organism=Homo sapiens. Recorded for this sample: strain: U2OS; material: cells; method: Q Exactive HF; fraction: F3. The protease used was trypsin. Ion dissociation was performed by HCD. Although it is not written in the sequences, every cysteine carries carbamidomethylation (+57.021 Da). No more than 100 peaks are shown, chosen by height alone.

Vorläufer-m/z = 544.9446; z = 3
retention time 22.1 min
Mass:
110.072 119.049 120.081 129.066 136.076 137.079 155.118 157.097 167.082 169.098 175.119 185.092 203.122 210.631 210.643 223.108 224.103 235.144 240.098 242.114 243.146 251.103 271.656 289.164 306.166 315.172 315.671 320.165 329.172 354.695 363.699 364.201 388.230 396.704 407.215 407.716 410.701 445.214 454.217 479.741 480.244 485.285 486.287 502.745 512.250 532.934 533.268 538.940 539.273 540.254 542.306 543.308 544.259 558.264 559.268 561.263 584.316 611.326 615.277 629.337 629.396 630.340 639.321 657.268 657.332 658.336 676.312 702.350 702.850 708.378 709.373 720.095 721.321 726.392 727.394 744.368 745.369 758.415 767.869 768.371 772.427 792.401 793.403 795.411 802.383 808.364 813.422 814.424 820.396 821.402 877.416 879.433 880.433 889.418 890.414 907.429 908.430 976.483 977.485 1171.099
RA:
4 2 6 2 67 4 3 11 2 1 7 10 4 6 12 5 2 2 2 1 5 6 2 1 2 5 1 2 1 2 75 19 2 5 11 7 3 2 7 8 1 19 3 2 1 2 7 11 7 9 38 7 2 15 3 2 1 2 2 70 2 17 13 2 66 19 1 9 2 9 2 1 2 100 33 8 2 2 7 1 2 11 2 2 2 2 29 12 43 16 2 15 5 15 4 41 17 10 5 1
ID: ERNASVYSPSGPVNR [secure]
Modified residues: none
Elemental formula: C68H109N23O24
Precursor error: +6.4 ppm
Explained intensity: 89%
Bond coverage: 10 of 14
Source protein: E3 ubiquitin-protein ligase Topors (TOPORS, Q9NS56)
Species: Homo sapiens
Measured neutral mass: 1631.812 Da
Stretches of unproven order: E1-S5
Fragment matches:
136.076	imm Y
137.079	imm Y 13C
157.097	internal SP-CO
167.082	internal SP-H2O
175.119	y1
185.092	internal SP
223.108	internal YS-CO
224.103	internal PSG-H2O
242.114	internal PSG
243.146	y4++
251.103	internal YS
271.656	y5++
289.164	y2
306.166	y6-H2O++
315.172	y6++
315.671	y6++ 13C
320.165	b6-H2O++
329.172	b6++
354.695	y7-H2O++
363.699	y7++
364.201	y7++ 13C
388.230	y3
407.215	y8++
407.716	y8++ 13C
410.701	b7++
445.214	b8-H2O++
454.217	b8++
479.741	y9-H2O++
480.244	y9-H2O++ 13C
485.285	y4
486.287	y4 13C
502.745	b9++
538.940	p-H2O+++
539.273	p-H2O+++ 13C
540.254	b5-H2O
542.306	y5
543.308	y5 13C
558.264	b5
559.268	b5 13C
611.326	y6-H2O
629.337	y6
630.340	y6 13C
639.321	b6-H2O
657.332	b6
658.336	b6 13C
708.378	y7-H2O
726.392	y7
727.394	y7 13C
792.401	a7
793.403	a7 13C
795.411	y8-H2O
802.383	b7-H2O
813.422	y8
814.424	y8 13C
820.396	b7
821.402	b7 13C
879.433	a8
880.433	a8 13C
889.418	b8-H2O
890.414	b8-H2O 13C
907.429	b8
908.430	b8 13C
976.483	y9
977.485	y9 13C